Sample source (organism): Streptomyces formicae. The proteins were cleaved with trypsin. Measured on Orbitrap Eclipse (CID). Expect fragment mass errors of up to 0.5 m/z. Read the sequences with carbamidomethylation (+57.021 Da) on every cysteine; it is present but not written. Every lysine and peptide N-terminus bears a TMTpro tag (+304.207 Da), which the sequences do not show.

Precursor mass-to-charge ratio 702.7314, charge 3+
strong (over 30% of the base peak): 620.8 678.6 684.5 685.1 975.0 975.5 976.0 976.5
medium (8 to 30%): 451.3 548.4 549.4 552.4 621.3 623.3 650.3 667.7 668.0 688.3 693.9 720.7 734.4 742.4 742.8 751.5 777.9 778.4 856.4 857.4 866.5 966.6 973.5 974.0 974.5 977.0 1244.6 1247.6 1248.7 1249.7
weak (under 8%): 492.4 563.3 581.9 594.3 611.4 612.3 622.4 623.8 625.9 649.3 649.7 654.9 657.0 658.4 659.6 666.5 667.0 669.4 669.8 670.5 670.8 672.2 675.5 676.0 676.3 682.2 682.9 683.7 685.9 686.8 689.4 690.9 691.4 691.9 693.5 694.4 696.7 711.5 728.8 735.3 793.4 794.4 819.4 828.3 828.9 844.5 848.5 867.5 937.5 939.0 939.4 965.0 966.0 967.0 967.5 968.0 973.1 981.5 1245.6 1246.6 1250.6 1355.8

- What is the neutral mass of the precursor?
  Using (m/z − 1.00728) × 3, the mass is 2105.172 Da.

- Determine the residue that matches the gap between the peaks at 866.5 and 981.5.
  The distance between the peaks is 115.0, which fits the residue mass of aspartate (D), 115.0.

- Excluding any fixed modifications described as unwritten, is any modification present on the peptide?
  None to report.

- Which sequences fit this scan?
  {"GRPAGTPALDDQATK": "99%"}

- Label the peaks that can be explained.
  451.3: y1, 552.4: y2, 623.3: y3, 751.5: y4, 866.5: y5, 981.5: y6, 844.5: b6, 620.8: b10 2+, 1355.8: b11, 678.6: b11 2+, 742.4: b12 2+, 777.9: b13 2+, 867.5: y5 M+1

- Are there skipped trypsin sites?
  Missed cleavages: none.

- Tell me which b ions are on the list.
  b6, b10, b11, b12 and b13.

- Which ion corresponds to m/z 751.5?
  Assignment for m/z 751.5: y4, i.e. the last 4 residues (QATK), charge 1+.